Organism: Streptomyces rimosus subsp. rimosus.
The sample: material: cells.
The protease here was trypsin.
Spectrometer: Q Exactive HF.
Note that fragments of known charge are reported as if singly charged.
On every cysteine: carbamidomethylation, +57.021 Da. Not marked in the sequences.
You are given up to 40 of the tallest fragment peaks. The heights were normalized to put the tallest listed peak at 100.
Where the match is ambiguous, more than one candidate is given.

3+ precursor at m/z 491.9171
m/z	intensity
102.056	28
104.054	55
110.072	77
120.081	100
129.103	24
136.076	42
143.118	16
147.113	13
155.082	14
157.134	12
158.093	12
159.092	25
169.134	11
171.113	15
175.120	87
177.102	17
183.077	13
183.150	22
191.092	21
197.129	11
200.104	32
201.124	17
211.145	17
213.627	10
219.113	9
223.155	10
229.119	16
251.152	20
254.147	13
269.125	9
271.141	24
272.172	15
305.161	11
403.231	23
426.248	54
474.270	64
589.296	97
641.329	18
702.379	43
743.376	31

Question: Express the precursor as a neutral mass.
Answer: The neutral mass is 1472.729 Da, from (m/z − 1.00728) × 3.

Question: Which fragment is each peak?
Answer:
mz,ion
102.056,immonium E
104.054,immonium M
143.118,internal AV-CO
158.093,y1-NH3
171.113,internal AV
175.120,y1
183.077,b2-NH3
200.104,b2
201.124,internal LD-CO
229.119,internal LD
271.141,b3
403.231,y3
474.270,y4
589.296,y5
641.329,b6
702.379,y6

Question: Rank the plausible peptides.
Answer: AQAIQEMLDAVER
Reliability: 0.99

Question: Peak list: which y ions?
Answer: y1, y3, y4, y5 and y6.

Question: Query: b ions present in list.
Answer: b2, b3 and b6.